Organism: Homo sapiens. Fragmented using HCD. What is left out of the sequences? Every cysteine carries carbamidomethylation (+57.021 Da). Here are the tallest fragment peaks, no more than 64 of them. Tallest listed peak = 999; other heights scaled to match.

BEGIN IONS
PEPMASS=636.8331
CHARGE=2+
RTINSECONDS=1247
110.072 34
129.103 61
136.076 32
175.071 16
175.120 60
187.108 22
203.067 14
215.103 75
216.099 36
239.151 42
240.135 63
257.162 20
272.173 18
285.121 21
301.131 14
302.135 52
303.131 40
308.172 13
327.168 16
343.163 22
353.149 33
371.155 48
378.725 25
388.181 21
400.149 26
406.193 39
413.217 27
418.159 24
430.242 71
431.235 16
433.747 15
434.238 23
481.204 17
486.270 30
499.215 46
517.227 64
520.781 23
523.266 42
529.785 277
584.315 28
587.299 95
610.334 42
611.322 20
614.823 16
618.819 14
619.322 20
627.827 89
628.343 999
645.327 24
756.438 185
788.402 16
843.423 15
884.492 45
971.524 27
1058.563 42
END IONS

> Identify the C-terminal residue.
Arginine, symbol R.

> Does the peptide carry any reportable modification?
No, none to report.

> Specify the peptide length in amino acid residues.
A total of 12 residues.

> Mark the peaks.
175.120: y(1) +R, 430.242: y(4) +PSA, 628.343: y(6) +PT, 756.438: y(7) +K, 378.725: y(7)++, 884.492: y(8) +Q, 971.524: y(9) +S, 486.270: y(9)++, 1058.563: y(10) +S, 529.785: y(10)++, 587.299: y(11)++ +D, 215.103: b(2) +VD, 302.135: b(3) +S, 517.227: b(5) +SQ, 645.327: b(6) +K, 843.423: b(8) +PT, 413.217: y(4)-NH3, 610.334: y(6)-H2O, 611.322: y(6)-NH3, 433.747: y(8)-H2O++, 434.238: y(8)-NH3++, 520.781: y(10)-H2O++, 371.155: b(4)-H2O, 499.215: b(5)-H2O, 187.108: a(2), 627.827: prec-H2O++, 175.071: internal SS, 203.067: internal DS, 216.099: internal SQ, 257.162: internal QK, 285.121: internal SSQ-H2O, 303.131: internal SSQ, 418.159: internal DSSQ

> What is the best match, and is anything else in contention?
VDSSQKPTPSAR (99%)

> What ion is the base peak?
The peak at m/z 628.343 is y(6): the last 6 residues (PTPSAR), charge 1+.